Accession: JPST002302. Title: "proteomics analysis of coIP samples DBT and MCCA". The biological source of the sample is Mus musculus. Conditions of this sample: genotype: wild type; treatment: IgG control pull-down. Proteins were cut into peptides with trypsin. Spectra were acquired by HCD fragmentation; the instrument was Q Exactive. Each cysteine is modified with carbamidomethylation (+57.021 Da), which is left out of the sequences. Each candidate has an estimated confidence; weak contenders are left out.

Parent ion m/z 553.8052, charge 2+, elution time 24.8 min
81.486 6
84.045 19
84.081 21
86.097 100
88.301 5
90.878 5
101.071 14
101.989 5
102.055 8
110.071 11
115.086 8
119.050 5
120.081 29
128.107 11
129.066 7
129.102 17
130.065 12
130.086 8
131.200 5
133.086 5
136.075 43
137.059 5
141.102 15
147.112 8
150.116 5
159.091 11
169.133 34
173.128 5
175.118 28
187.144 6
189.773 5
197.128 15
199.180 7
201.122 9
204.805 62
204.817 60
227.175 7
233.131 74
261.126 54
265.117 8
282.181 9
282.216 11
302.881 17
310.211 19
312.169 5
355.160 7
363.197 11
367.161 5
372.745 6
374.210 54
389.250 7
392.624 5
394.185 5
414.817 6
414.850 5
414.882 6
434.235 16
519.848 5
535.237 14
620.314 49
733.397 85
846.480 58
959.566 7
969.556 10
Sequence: M[Oxidation]LIIWASTR (very strong, 99%)
Mods: oxidation on M1; Monoisotopic mass: 1105.5954 Da; Explained intensity: 50%; Backbone bonds with an ion: 7 of 8; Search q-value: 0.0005; Organism: Mus musculus; Precursor neutral mass: 1105.596 Da
Assigned peaks:
81.486 6 n/a
84.045 19 n/a
84.081 21 n/a
86.097 100 Imm-L/I
88.301 5 n/a
90.878 5 n/a
101.071 14 n/a
101.989 5 n/a
102.055 8 n/a
110.071 11 n/a
115.086 8 n/a
119.050 5 n/a
120.081 29 n/a
128.107 11 n/a
129.066 7 n/a
129.102 17 n/a
130.065 12 n/a
130.086 8 n/a
131.200 5 n/a
133.086 5 n/a
136.075 43 n/a
137.059 5 n/a
141.102 15 n/a
147.112 8 n/a
150.116 5 n/a
159.091 11 Imm-W
169.133 34 n/a
173.128 5 n/a
175.118 28 y1
187.144 6 n/a
189.773 5 n/a
197.128 15 b2-CH4SO
199.180 7 internal LI-CO
201.122 9 n/a
204.805 62 n/a
204.817 60 n/a
227.175 7 internal LI
233.131 74 a2
261.126 54 b2
265.117 8 n/a
282.181 9 n/a
282.216 11 n/a
302.881 17 n/a
310.211 19 b3-CH4SO
312.169 5 n/a
355.160 7 n/a
363.197 11 y3
367.161 5 n/a
372.745 6 n/a
374.210 54 b3
389.250 7 n/a
392.624 5 n/a
394.185 5 n/a
414.817 6 n/a
414.850 5 n/a
414.882 6 n/a
434.235 16 y4
519.848 5 n/a
535.237 14 n/a
620.314 49 y5
733.397 85 y6
846.480 58 y7
959.566 7 y8
969.556 10 n/a